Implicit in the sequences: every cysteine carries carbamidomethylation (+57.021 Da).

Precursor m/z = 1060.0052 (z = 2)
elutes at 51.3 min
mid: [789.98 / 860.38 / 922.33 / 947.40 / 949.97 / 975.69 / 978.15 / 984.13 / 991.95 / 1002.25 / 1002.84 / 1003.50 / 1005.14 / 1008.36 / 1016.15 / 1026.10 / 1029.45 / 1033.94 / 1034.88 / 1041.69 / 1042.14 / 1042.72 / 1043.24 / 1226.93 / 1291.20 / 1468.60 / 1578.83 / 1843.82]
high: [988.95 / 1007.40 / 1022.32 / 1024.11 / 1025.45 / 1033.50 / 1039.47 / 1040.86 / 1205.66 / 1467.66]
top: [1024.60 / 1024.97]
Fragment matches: 860.38 [y8], 949.97 [y17^2+], 975.69 [y9], 1205.66 [y11], 1467.66 [y13], 1468.60 [y13 iso1], 1843.82 [b17]
Best hit: GYGFVQFDTEDSAKNAIEK (probable, 90%)
PTMs: none
Calculated monoisotopic mass: 2117.9906 Da
Mass error: +2.5 ppm
Explained intensity: 16%
Bond coverage: 6 of 18
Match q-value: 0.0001

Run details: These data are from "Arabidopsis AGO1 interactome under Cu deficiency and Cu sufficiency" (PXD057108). Species: Arabidopsis thaliana. The study searches for proteins interacting with ARGONAUTE 1 (AGO1) in Arabidopsis seedlings grown under copper deficiency or copper sufficiency. Twin-Strep-tagged AGO1 complexes from independent transgenic lines were affinity purified and identified by tandem MS, with a TST-GFP line as a control for nonspecific binding. Sample details: strain: Col-0; material: seedlings; time: 12 days growth; extract: Strep-Tactin affinity purification of TST-AGO1 complexes. Peptides were generated by digestion with trypsin. Instrument: Orbitrap Fusion; fragmentation: CID. Fragment masses are of low resolution, good to about 0.5 m/z.